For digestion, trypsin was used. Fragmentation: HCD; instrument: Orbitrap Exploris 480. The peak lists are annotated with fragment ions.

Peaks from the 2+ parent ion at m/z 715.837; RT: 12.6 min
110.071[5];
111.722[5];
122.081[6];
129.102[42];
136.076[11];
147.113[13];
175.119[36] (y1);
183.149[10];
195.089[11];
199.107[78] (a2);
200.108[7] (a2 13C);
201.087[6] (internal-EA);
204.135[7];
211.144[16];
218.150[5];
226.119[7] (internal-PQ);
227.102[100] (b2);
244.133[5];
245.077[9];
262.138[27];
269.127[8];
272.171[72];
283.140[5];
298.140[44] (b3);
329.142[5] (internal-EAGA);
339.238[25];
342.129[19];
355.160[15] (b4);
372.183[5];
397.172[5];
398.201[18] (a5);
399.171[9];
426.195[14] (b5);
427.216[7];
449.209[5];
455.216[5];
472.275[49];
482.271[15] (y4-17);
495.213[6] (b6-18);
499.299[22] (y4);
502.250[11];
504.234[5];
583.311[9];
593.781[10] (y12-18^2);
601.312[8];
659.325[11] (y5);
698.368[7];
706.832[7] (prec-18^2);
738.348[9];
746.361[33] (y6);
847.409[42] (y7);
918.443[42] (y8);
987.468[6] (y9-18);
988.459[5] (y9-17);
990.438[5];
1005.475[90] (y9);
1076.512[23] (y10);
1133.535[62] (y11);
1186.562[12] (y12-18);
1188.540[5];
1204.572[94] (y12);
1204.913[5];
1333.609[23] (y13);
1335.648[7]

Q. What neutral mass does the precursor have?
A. That works out to 1429.659 Da: (m/z − 1.00728) × 2.

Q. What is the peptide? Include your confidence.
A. PEAGASATSC(+57.02)PQVR, almost certain

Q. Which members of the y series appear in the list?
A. y1, y4, y5, y6, y7, y8, y9, y10, y11, y12 and y13.

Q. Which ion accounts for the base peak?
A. The signal at m/z 227.102 corresponds to b2, namely the first 2 residues (PE), charge 1+.

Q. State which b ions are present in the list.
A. b2, b3, b4 and b5.